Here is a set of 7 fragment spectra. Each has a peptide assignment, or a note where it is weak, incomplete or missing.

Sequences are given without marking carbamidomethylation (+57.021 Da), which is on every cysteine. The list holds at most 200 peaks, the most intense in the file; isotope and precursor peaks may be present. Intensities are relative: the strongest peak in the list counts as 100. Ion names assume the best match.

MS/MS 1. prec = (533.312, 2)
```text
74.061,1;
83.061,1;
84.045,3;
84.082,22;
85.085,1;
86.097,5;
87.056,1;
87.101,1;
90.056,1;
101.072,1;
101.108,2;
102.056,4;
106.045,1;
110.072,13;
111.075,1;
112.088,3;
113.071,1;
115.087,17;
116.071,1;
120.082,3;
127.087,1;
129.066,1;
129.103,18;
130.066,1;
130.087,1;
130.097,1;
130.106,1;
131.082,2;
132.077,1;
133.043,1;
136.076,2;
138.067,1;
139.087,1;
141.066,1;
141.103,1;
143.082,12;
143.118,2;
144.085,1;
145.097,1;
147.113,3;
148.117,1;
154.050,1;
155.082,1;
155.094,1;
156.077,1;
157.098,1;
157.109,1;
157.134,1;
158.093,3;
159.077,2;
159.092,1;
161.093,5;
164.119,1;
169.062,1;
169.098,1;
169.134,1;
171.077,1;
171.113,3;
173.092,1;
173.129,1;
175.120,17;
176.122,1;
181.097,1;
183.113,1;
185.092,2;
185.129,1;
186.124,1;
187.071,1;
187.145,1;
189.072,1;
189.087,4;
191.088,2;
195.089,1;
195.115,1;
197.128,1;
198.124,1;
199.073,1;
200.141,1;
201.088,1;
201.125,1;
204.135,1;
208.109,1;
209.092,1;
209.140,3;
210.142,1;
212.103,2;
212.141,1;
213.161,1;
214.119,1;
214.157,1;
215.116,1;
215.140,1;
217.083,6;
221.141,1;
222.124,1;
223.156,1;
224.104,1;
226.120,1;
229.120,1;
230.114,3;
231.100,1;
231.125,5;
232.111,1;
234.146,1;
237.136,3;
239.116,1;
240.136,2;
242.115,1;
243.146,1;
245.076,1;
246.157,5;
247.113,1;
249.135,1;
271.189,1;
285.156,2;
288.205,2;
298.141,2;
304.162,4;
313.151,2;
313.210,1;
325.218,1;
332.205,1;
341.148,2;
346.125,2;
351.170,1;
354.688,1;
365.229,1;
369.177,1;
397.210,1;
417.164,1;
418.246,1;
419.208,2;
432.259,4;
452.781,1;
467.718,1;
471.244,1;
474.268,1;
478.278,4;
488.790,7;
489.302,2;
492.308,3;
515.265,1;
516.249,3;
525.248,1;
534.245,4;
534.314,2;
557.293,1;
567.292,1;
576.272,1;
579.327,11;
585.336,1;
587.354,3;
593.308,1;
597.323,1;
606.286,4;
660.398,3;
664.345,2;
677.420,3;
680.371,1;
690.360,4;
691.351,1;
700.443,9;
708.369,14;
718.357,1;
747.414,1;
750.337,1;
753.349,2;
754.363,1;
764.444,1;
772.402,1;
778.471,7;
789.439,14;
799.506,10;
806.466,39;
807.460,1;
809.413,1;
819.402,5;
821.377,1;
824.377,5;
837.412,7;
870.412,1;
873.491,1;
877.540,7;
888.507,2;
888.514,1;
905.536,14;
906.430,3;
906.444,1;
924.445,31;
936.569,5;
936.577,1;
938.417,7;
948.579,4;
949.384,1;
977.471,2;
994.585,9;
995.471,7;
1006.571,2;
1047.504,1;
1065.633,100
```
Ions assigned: 90.056 [y1], 161.093 [y2], 557.293 [y6], 313.210 [b2], 677.420 [b6], 806.466 [b7], 905.536 [b8], 488.790 [b9^2], 143.082 [y2-H2O], 492.308 [b4-NH3], 660.398 [b6-NH3], 789.439 [b7-NH3], 888.507 [b8-NH3], 778.471 [a7], 877.540 [a8], 84.045 [imm E-H2O], 102.056 [imm E], 112.088 [imm R-NH3], 144.085 [y2-H2O isotope]
Match: RRPVPAEVAA
Assignment confidence: 0.98
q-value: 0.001
Measured neutral mass: 1064.609 Da

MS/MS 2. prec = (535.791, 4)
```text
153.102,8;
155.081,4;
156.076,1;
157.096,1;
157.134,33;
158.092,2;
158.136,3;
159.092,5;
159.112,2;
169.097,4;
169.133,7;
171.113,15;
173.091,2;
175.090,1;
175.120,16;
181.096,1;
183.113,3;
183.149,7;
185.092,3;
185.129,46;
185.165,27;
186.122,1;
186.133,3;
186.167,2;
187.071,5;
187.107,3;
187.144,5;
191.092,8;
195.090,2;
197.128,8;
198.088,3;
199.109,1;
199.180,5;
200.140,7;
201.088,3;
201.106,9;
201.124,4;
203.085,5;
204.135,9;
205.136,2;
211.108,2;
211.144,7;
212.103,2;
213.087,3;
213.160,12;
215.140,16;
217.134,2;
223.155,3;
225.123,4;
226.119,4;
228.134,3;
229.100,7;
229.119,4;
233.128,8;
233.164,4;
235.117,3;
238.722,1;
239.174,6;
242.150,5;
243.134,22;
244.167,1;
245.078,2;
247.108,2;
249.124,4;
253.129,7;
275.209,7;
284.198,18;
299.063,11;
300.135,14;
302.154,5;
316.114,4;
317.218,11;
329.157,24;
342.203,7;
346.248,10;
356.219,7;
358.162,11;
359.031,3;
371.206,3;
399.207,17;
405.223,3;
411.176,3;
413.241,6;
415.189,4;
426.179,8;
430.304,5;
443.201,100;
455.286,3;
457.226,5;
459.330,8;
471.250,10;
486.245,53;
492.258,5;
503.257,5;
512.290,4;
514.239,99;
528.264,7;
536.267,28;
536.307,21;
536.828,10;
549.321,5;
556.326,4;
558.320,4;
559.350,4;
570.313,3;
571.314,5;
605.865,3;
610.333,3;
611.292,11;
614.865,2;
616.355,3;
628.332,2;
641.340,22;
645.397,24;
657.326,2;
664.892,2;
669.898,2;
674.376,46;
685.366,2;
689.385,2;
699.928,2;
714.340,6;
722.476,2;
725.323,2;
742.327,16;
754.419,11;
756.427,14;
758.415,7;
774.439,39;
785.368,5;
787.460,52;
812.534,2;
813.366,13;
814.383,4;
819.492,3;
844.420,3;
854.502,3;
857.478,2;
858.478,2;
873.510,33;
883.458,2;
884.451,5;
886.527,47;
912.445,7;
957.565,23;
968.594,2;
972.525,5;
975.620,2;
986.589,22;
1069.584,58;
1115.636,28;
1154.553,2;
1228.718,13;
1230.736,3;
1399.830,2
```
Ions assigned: 275.209 [y2], 346.248 [y3], 459.330 [y4], 645.397 [y6], 774.439 [y7], 873.510 [y8], 986.589 [y9], 1115.636 [y10], 558.320 [y10^2], 1228.718 [y11], 614.865 [y11^2], 329.157 [b3], 443.201 [b4], 514.239 [b5], 611.292 [b6], 742.327 [b7], 813.366 [b8], 912.445 [b9], 1154.553 [b11], 756.427 [y7-H2O], 549.321 [y10-H2O^2], 605.865 [y11-H2O^2], 156.076 [b3-H2O^2], 426.179 [b4-NH3], 486.245 [a5], 714.340 [a7], 284.198 [int(AVI)], 302.154 [int(MAV)], 316.114 [int(EGE)], 342.203 [int(VIE)], 356.219 [int(IEL)], 399.207 [int(PMAV)], 413.241 [int(AVIE)], 455.286 [int(VIEL)], 512.290 [int(PMAVI)]
Match: RGDNAPMAVIELVEGEIAKK
Assignment confidence: 0.99
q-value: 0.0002
Measured neutral mass: 2139.135 Da

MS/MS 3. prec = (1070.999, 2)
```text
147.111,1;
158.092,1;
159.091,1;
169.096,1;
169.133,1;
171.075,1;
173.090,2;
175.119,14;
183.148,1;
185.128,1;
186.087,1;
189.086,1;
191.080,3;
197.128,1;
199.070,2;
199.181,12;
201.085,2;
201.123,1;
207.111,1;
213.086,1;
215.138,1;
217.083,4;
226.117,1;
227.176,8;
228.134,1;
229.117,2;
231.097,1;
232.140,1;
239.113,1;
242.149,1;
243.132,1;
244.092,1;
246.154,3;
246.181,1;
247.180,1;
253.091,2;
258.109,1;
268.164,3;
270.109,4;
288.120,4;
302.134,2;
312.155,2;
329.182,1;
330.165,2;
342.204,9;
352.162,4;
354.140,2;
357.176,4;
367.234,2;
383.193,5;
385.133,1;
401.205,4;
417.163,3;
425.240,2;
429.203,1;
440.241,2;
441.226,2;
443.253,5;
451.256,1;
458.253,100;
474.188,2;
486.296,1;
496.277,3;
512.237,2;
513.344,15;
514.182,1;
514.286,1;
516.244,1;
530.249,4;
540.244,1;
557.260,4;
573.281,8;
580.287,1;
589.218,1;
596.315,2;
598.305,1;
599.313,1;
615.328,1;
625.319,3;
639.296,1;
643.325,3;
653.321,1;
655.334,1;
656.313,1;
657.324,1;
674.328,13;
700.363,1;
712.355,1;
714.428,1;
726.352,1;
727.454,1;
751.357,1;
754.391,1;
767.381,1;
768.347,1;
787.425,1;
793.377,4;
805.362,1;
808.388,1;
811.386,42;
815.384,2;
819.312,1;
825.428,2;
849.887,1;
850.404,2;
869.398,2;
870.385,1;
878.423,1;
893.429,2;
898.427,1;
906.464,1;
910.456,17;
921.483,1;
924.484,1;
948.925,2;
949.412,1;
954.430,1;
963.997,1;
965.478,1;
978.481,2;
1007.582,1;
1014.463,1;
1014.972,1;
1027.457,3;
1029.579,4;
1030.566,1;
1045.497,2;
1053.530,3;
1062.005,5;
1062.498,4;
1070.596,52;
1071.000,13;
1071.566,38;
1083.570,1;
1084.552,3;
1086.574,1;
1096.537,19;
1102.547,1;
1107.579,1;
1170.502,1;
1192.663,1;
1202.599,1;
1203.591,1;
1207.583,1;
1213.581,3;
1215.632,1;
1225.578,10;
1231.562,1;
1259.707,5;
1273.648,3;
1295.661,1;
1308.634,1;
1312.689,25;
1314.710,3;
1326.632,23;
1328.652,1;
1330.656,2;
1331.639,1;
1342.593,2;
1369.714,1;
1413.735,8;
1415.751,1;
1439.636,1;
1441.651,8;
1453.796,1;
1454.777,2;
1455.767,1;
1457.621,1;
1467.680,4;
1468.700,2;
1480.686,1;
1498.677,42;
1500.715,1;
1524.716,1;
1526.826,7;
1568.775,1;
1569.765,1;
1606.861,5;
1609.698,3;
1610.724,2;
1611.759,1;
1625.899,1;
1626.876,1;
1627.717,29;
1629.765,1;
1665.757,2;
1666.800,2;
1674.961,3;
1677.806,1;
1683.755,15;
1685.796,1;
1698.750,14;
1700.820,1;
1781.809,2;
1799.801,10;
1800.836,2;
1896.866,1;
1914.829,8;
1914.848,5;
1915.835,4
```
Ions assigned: 175.119 [y1], 458.253 [y3], 573.281 [y4], 674.328 [y5], 811.386 [y6], 910.456 [y7], 1096.537 [y8], 1225.578 [y9], 1326.632 [y10], 1441.651 [y11], 1498.677 [y12], 1627.717 [y13], 1698.750 [y14], 849.887 [y14^2], 1799.801 [y15], 1914.829 [y16], 1014.463 [y17^2], 227.176 [b2], 342.204 [b3], 443.253 [b4], 514.286 [b5], 643.325 [b6], 815.384 [b8], 1231.562 [b11], 1467.680 [b13], 1683.755 [b15], 158.092 [y1-NH3], 440.241 [y3-H2O], 441.226 [y3-NH3], 656.313 [y5-H2O], 793.377 [y6-H2O], 893.429 [y7-NH3], 1609.698 [y13-H2O], 805.362 [y13-H2O^2], 949.412 [y16-NH3^2], 425.240 [b4-H2O], 496.277 [b5-H2O], 625.319 [b6-H2O], 1027.457 [b10-H2O], 1665.757 [b15-H2O], 199.181 [a2], 486.296 [a5], 1062.005 [precursor-H2O^2], 1071.000 [precursor^2], 189.086 [int(DT-CO)], 199.070 [int(DT-H2O)], 201.085 [int(AE)], 201.123 [int(LD-CO)], 213.086 [int(DP)], 217.083 [int(DT)], 229.117 [int(LD)], 231.097 [int(TE)], 239.113 [int(HT)], 258.109 [int(AEG)], 270.109 [int(DTA-H2O)], 288.120 [int(DTA)], 302.134 [int(TAE)], 312.155 [int(LDT-H2O)], 330.165 [int(LDT)], 354.140 [int(HTD)], 401.205 [int(LDTA)], 417.163 [int(DTAE)], 516.244 [int(TEWV)], 159.091 [imm W], 1014.972 [y17^2 isotope], 1062.498 [precursor-H2O^2 isotope], 1915.835 [y16 isotope]
Match: LLDTAEGDTEWVHTDPWR
Assignment confidence: 0.99
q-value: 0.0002
Measured neutral mass: 2139.983 Da

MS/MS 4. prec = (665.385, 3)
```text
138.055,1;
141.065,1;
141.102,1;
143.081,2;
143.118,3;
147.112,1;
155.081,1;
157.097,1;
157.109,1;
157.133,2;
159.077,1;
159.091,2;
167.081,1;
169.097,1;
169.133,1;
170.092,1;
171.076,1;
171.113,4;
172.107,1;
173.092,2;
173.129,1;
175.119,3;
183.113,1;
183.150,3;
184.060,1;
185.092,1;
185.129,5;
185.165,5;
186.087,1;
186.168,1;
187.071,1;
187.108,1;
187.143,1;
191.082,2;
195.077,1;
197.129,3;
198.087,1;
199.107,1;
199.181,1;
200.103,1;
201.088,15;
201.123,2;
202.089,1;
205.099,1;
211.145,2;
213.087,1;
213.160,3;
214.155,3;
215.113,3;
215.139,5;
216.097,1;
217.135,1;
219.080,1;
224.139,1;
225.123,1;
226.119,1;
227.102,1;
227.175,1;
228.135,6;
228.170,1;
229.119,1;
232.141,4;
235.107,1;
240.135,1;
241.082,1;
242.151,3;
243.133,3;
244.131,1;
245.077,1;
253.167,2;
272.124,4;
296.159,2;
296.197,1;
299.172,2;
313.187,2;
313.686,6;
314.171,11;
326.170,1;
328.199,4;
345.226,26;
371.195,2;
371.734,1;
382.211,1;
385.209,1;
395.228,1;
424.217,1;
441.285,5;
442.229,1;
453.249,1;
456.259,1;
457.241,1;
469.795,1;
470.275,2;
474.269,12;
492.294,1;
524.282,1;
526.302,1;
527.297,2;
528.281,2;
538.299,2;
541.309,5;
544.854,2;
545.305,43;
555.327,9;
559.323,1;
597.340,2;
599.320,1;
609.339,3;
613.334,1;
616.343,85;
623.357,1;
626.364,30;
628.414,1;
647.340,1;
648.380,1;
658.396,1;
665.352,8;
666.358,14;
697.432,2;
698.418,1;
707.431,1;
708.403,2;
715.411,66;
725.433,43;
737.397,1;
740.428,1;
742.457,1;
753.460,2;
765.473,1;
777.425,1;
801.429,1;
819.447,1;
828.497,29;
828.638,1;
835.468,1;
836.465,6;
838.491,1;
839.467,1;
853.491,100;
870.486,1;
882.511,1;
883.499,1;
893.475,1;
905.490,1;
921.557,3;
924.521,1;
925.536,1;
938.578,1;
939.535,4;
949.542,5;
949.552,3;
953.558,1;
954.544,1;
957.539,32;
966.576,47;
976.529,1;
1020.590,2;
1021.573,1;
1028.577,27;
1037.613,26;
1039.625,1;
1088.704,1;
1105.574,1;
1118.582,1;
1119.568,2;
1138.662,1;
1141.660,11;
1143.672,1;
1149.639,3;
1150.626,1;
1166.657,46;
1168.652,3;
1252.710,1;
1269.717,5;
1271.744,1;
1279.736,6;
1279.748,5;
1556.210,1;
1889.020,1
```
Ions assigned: 232.141 [y2], 345.226 [y3], 474.269 [y4], 545.305 [y5], 616.343 [y6], 715.411 [y7], 828.497 [y8], 957.539 [y9], 1028.577 [y10], 1141.660 [y11], 1269.717 [y12], 328.199 [b4], 441.285 [b5], 555.327 [b6], 626.364 [b7], 313.686 [b7^2], 725.433 [b8], 853.491 [b9], 966.576 [b10], 1037.613 [b11], 1166.657 [b12], 1279.736 [b13], 215.113 [y2-NH3], 456.259 [y4-H2O], 457.241 [y4-NH3], 527.297 [y5-H2O], 528.281 [y5-NH3], 599.320 [y6-NH3], 939.535 [y9-H2O], 924.521 [y19-H2O^2], 169.097 [b2-NH3], 240.135 [b3-NH3], 538.299 [b6-NH3], 609.339 [b7-NH3], 708.403 [b8-NH3], 836.465 [b9-NH3], 949.542 [b10-NH3], 1020.590 [b11-NH3], 1149.639 [b12-NH3], 938.578 [a10], 1138.662 [a12], 143.081 [int(AA)], 143.118 [int(AV-CO)], 157.133 [int(AL-CO)], 171.113 [int(AV)], 173.092 [int(AE-CO)], 185.129 [int(AL)], 185.165 [int(LV-CO)], 186.087 [int(NA)], 200.103 [int(GAA)], 201.088 [int(AE)], 213.160 [int(LV)], 214.155 [int(QI-CO)], 215.139 [int(EL-CO)], 225.123 [int(EL-H2O)], 228.135 [int(LN)], 242.151 [int(QI)], 243.133 [int(EL)], 272.124 [int(AAE)], 296.159 [int(IAE-H2O)], 299.172 [int(ALN)], 313.187 [int(QIA)], 314.171 [int(IAE)], 371.195 [int(VAAE)], 385.209 [int(AAEL)], 442.229 [int(QIAE)], 470.275 [int(AELR)], 186.168 [int(LV-CO) isotope], 202.089 [int(AE) isotope]
Match: KGAALNAVQIAELVAAELRG
Assignment confidence: 0.99
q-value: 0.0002
Measured neutral mass: 1993.133 Da

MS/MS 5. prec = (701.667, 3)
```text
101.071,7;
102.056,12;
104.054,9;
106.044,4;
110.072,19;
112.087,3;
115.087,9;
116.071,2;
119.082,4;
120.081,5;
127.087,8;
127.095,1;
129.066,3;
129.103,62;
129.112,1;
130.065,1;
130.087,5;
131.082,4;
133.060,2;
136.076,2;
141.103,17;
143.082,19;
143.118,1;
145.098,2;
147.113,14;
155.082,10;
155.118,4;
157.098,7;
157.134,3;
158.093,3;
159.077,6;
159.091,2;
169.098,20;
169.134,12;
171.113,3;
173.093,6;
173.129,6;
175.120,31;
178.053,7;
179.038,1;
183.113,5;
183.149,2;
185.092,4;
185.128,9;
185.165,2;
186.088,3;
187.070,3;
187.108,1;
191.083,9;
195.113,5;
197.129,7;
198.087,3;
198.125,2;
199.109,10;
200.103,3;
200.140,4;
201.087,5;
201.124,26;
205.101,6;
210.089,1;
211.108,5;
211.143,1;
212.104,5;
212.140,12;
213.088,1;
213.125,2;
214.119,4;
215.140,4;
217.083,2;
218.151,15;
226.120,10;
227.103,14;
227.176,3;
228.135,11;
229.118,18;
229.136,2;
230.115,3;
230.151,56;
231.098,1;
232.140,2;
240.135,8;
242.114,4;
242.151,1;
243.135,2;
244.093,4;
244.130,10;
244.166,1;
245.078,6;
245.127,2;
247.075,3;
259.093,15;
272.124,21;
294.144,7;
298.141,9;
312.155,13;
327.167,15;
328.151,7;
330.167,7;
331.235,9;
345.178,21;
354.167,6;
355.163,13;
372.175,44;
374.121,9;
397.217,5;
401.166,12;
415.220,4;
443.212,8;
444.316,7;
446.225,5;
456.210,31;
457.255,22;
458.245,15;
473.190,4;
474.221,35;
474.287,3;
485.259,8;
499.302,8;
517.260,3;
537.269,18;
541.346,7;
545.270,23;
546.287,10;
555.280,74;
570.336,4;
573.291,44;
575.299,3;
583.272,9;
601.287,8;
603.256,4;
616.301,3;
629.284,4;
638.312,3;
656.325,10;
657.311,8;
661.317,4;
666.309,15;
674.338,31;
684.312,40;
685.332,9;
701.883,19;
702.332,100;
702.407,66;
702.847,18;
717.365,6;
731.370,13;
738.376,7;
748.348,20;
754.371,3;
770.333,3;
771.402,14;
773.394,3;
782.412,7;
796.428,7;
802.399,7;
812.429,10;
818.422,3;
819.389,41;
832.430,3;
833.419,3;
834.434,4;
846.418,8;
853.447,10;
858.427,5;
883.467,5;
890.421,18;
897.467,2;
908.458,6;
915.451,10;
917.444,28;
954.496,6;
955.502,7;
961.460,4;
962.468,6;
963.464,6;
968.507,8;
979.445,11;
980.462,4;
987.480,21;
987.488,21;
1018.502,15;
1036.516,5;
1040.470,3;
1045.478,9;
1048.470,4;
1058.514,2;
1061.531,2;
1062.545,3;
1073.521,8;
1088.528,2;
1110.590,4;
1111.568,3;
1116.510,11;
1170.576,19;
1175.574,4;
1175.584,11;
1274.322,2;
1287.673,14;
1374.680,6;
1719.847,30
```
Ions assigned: 147.113 [y1], 218.151 [y2], 145.098 [y3^2], 546.287 [y6], 661.317 [y7], 890.421 [y10], 987.480 [y11], 1058.514 [y12], 748.348 [b6], 819.389 [b7], 1045.478 [b9], 1116.510 [b10], 129.103 [y1-H2O], 130.087 [y1-NH3], 200.140 [y2-H2O], 201.124 [y2-NH3], 979.445 [y20-NH3^2], 211.143 [b2-NH3], 601.287 [b5-H2O], 1088.528 [a10], 102.056 [imm E], 120.081 [imm F]
Match: KVDFEEAPEAPAASDGAEAAK
Assignment confidence: 0.90
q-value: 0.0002
Measured neutral mass: 2101.979 Da

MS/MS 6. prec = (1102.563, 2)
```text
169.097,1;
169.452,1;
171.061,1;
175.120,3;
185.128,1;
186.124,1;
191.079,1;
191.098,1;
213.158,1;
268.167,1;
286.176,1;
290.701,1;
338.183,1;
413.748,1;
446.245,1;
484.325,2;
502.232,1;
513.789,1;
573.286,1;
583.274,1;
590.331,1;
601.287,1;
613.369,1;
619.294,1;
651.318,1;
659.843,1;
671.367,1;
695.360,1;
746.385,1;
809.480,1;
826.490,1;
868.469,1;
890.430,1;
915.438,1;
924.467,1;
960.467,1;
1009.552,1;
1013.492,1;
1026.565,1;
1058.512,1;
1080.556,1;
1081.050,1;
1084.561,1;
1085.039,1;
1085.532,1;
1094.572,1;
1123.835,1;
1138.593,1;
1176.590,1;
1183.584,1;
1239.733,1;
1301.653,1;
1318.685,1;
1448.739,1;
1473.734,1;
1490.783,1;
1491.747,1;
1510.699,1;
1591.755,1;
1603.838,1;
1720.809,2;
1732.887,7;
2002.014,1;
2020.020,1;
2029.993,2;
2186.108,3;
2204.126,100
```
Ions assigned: 175.120 [y1], 484.325 [y4], 613.369 [y5], 826.490 [y7], 1026.565 [y9], 1318.685 [y11], 659.843 [y11^2], 695.360 [y12^2], 1490.783 [y13], 1603.838 [y14], 1732.887 [y15], 924.467 [y16^2], 2020.020 [y18], 185.128 [b2], 286.176 [b3], 601.287 [b6], 1591.755 [b15], 1720.809 [b16], 2029.993 [b19], 1009.552 [y9-NH3], 1138.593 [y10-NH3], 1301.653 [y11-NH3], 651.318 [y11-NH3^2], 1473.734 [y13-NH3], 2002.014 [y18-H2O], 268.167 [b3-H2O], 583.274 [b6-H2O], 573.286 [a6], 2204.126 [precursor]
Match: ALTADEITAYEAEGREPIVR
Assignment confidence: 0.60
Could also be: something else (0.40)
Measured neutral mass: 2203.111 Da

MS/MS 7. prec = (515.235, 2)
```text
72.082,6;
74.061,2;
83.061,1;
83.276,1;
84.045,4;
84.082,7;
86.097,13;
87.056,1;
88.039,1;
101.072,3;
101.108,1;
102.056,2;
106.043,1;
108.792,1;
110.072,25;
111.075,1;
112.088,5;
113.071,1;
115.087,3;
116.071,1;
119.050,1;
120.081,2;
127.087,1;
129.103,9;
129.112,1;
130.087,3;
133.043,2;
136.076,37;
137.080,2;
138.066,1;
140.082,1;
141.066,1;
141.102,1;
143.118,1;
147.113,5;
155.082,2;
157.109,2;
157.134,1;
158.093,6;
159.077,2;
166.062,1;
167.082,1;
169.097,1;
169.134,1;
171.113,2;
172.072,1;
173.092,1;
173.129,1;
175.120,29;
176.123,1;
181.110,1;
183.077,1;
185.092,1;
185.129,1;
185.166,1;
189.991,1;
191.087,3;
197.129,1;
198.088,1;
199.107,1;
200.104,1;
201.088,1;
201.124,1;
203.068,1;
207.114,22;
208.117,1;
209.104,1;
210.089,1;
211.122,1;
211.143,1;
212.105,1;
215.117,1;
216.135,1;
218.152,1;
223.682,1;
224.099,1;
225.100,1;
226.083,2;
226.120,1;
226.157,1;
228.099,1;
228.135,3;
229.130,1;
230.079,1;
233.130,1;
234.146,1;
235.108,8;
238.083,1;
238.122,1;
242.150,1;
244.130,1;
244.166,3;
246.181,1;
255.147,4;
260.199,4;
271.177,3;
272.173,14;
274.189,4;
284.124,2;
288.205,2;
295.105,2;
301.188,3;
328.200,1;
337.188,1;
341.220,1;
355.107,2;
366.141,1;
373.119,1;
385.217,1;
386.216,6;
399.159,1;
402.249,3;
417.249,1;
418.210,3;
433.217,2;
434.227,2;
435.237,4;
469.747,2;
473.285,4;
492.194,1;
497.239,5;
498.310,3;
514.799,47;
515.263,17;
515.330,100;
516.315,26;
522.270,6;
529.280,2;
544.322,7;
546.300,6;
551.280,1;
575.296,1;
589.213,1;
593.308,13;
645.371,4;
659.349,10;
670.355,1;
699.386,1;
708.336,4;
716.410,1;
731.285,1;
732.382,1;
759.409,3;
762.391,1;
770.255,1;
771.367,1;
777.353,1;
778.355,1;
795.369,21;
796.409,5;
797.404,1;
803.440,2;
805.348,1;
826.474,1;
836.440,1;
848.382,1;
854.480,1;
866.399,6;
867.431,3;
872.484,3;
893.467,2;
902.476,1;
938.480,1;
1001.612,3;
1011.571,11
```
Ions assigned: 175.120 [y1], 435.237 [y3], 522.270 [y4], 593.308 [y5], 708.336 [y6], 795.369 [y7], 866.399 [y8], 235.108 [b2], 157.109 [y1-H2O], 158.093 [y1-NH3], 418.210 [y3-NH3], 575.296 [y5-H2O], 777.353 [y7-H2O], 207.114 [a2], 88.039 [imm D], 112.088 [imm R-NH3], 129.112 [imm R], 136.076 [imm Y], 137.080 [imm Y isotope], 176.123 [y1 isotope], 208.117 [a2 isotope]
Match: YASDASPYR
Assignment confidence: 0.98
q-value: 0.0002
Measured neutral mass: 1028.455 Da

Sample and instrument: Organism of origin: Streptomyces rimosus subsp. rimosus. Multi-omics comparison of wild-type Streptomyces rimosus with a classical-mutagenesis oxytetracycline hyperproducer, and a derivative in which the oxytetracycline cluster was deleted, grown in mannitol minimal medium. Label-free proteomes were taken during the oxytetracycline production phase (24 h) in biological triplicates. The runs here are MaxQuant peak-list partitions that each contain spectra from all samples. The digestion used trypsin. Measurements were performed with Q Exactive HF as the instrument. Where isotope peaks gave a fragment's charge, it was converted to its singly charged m/z.